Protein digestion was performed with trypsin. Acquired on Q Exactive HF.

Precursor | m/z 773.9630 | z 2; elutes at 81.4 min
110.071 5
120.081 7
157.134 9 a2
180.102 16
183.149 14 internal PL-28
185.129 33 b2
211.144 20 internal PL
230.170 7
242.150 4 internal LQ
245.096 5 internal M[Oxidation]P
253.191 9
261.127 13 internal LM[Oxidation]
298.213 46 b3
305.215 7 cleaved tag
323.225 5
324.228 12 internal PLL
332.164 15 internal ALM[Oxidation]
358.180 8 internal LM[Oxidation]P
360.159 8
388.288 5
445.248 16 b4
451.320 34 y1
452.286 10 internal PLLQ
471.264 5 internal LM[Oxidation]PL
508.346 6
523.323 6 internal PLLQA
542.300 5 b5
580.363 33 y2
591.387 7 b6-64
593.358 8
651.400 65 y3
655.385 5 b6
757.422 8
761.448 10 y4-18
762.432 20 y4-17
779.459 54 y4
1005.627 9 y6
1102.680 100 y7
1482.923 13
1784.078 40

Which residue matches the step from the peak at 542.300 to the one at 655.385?
Here the gap is 113.085, a match for leucine or isoleucine (L/I) with its residue mass of 113.084.

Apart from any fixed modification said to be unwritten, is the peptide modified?
Yes. Modification list: oxidation on M4 and a TMTpro tag on K11.

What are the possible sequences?
* IALM[Oxidation]PLLQAEK[TMTpro] [0.99]

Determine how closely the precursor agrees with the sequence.
Calculated m/z 773.9635 implies an error of -0.7 ppm.

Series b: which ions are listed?
b2, b3, b4, b5 and b6.

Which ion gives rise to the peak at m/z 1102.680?
Ion: y7. m/z: 1102.680. Corresponds to the last 7 residues (PLLQAEK), charge 1+.